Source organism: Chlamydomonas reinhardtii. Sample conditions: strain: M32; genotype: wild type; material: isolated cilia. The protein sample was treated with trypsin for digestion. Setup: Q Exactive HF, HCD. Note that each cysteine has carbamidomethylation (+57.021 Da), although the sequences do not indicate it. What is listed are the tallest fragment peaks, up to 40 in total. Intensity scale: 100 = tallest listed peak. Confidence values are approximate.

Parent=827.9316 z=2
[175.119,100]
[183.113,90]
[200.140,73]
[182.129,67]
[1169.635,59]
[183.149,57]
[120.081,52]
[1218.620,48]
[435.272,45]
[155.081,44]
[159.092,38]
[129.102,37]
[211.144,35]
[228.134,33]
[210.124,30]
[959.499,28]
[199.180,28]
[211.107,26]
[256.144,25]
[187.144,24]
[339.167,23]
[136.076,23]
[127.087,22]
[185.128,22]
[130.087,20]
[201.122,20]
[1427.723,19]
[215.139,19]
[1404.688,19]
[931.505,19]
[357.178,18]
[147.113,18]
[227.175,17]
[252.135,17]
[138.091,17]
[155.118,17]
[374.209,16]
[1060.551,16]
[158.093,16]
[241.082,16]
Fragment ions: {"y1": 175.119, "y3": 435.272, "y7": 959.499, "y9": 1169.635, "y11": 1427.723, "b2": 228.134, "b3": 357.178, "y1-NH3": 158.093, "b2-H2O": 210.124, "b2-NH3": 211.107, "b3-H2O": 339.167, "a2": 200.140, "int PI-CO": 183.149, "int PI": 211.144, "int PIY": 374.209, "imm F": 120.081, "imm Y": 136.076}
Putative peptide: QVEEPIYFVDFLR (0.99)
Modifications: none; Formula: C79H115N17O22; Theoretical neutral mass: 1653.8403 Da; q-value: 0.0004; Measured neutral mass: 1653.849 Da